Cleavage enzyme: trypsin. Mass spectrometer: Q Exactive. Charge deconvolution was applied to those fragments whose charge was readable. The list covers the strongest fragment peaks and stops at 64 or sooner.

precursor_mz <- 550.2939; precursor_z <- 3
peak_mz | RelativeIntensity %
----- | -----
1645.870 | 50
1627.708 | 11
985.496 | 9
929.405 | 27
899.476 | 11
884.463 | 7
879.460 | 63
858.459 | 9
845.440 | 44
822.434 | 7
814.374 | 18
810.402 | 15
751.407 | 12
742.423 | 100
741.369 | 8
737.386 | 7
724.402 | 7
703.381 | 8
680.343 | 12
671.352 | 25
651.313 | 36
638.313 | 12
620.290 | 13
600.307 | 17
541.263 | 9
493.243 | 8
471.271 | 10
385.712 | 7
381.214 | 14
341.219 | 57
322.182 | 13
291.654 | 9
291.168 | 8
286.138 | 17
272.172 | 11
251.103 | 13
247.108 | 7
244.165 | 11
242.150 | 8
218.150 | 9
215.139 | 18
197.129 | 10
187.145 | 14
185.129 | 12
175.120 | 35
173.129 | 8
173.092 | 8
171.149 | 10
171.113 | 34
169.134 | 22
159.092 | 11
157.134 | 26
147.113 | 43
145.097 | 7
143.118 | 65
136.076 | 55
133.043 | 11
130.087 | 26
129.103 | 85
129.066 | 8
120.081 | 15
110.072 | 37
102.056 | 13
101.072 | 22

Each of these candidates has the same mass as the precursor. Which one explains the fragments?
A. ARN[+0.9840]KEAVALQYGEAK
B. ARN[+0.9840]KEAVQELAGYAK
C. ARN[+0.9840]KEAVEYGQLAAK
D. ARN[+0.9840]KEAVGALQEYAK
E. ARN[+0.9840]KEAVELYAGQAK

Choice D (ARN[+0.9840]KEAVGALQEYAK). Matched ions (b and y): 7 for A, 9 for B, 9 for C, 11 for D and 8 for E.

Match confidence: 95%
Peak annotations: 129.103 y1-H2O; 879.460 y8; 341.219 int. VGAL; 136.076 imm. Y; 147.113 y1; 130.087 y1-NH3; 671.352 b6; 101.072 imm. Q; 600.307 b5; 810.402 b8-NH3; 381.214 y3; 102.056 imm. E; 751.407 y6; 638.313 y5; 471.271 b4; 291.654 b5-H2O^2; 218.150 y2; 242.150 int. GAL; 385.712 b7^2; 822.434 y7